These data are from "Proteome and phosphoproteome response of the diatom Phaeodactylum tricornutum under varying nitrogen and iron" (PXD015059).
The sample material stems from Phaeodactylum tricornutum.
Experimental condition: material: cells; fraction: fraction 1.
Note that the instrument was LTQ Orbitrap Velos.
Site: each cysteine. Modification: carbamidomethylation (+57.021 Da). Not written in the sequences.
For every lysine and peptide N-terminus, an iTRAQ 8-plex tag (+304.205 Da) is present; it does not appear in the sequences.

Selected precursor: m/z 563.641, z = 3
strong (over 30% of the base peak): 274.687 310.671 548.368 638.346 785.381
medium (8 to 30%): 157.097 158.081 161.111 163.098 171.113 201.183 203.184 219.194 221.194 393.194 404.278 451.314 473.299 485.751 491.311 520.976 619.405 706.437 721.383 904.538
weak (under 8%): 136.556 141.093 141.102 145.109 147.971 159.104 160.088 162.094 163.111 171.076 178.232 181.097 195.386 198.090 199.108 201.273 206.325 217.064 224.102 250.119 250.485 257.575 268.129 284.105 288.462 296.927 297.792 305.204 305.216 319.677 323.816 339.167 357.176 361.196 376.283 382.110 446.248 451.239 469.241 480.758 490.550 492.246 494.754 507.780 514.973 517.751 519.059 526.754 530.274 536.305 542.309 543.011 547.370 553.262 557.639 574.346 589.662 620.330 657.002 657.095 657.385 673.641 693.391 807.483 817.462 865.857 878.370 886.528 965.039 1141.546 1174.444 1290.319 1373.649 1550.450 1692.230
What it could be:
1. VSM[Oxidation]M[Oxidation]PTSAPK | confident, 99%
Mods: oxidation on M3 and oxidation on M4; Calculated mass: 1687.9098 Da; Cleavages seen: 9 of 9; Observed mass: 1687.901 Da; Order taken from the database: none
Matched peaks: int. PT-CO at 171.113 | int. PT-H2O at 181.097 | int. PT at 199.108 | y_2++ at 274.687 | cleaved tag at 305.216 | int. PTSA at 357.176 | a_1 at 376.283 | int. SM[Oxidation]M[Oxidation] at 382.110 | b_1 at 404.278 | y_1 at 451.314 | b_2-H2O at 473.299 | b_2 at 491.311 | parent-CH4SO+++ at 542.309 | y_2 at 548.368 | parent-H2O+++ at 557.639 | b_3-CH4SO at 574.346 | y_3 at 619.405 | b_3-H2O at 620.330 | b_3 at 638.346 | y_4 at 706.437 | b_4-CH4SO at 721.383 | b_4 at 785.381 | y_5 at 807.483 | y_6-H2O at 886.528 | y_6 at 904.538 | b_8 at 1141.546